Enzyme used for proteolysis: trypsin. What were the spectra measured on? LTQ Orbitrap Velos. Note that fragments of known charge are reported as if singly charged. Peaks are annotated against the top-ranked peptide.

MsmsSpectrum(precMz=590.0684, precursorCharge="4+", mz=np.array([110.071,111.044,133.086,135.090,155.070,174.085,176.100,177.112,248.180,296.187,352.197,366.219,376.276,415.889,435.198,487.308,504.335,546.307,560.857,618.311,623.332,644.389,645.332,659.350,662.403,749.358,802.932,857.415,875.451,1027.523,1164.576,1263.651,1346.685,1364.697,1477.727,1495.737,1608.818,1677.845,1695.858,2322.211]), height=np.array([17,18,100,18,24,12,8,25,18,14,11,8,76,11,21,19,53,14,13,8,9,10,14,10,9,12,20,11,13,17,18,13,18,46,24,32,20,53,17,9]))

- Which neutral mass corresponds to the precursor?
  First m/z − 1.00728, then × 4: 2356.244 Da.

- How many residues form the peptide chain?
  Length: 19 residues.

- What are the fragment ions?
  y1 (376.276); y2 (504.335); y3++ (296.187); y4 (662.403); b3 (435.198); b5 (645.332); b7 (857.415); b9 (1027.523); b10 (1164.576); b11 (1263.651); b12 (1364.697); b13 (1495.737); b14 (1608.818); b15 (1695.858); y2-NH3 (487.308); y4-H2O (644.389); y5-H2O++ (366.219); b12-H2O (1346.685); b13-H2O (1477.727); b15-H2O (1677.845); Imm-H (110.071)

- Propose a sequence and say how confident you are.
  RDYPLPDVAHVTMLSASQK(+229.16), firm, 99%

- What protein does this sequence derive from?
  Cytochrome c oxidase subunit 4 isoform 1, mitochondrial (Cox4i1, P19783), residues 42 to 60.

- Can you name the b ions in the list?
  b3, b5, b7, b9, b10, b11, b12, b13, b14 and b15.